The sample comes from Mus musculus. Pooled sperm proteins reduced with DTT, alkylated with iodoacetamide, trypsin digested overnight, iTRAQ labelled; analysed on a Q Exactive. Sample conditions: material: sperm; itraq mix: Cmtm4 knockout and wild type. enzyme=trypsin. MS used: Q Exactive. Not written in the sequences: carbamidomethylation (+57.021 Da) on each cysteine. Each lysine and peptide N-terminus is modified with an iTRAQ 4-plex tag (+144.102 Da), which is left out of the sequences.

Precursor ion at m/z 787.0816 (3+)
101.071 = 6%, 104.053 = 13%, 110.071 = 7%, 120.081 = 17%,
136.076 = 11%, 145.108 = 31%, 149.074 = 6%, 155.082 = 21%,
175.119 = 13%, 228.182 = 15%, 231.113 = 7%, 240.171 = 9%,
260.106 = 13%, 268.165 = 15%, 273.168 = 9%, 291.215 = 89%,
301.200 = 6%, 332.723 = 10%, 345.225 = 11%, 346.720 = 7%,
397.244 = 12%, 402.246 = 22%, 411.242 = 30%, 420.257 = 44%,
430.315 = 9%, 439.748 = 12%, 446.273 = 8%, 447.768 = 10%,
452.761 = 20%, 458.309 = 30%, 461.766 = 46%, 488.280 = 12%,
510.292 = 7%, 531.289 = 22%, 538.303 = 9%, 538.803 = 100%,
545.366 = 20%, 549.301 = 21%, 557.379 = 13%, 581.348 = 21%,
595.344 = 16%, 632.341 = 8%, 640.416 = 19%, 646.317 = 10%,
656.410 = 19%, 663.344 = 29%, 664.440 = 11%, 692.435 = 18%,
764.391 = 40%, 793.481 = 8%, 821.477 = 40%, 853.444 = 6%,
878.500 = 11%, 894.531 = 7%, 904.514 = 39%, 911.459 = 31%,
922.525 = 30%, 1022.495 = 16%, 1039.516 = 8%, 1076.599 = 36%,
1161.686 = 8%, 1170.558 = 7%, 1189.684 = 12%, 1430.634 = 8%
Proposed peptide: QKFETPGIMQFTNEEK
Conf.: very high, 99%
Theoretical neutral mass: 2358.2255 Da
Mass error: -1.1 ppm
Share of listed intensity explained: 75%
Bonds covered: 15 of 15
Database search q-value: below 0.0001
Order not shown by the fragments: none
Peak identities:
y1 291.215
y2 420.257
y3 549.301
y4 663.344
y5 764.391
y6 911.459
y7 1039.516
y8 1170.558
b1 273.168
b2 545.366
b3 692.435
b3 2+ 346.720
b4 821.477
b4 2+ 411.242
b5 922.525
b5 2+ 461.766
b6 2+ 510.292
b7 1076.599
b7 2+ 538.803
b8 1189.684
b8 2+ 595.344
y2-H2O 402.246
y3-H2O 531.289
y4-NH3 646.317
y7-NH3 1022.495
b5-H2O 904.514
b5-H2O 2+ 452.761
a3 664.440
a4 793.481
a5 894.531
a8 1161.686
int. PG 155.082
int. MQ 260.106
int. PGI 268.165
imm(Q) 101.071
imm(M) 104.053
imm(F) 120.081
whole tag 145.108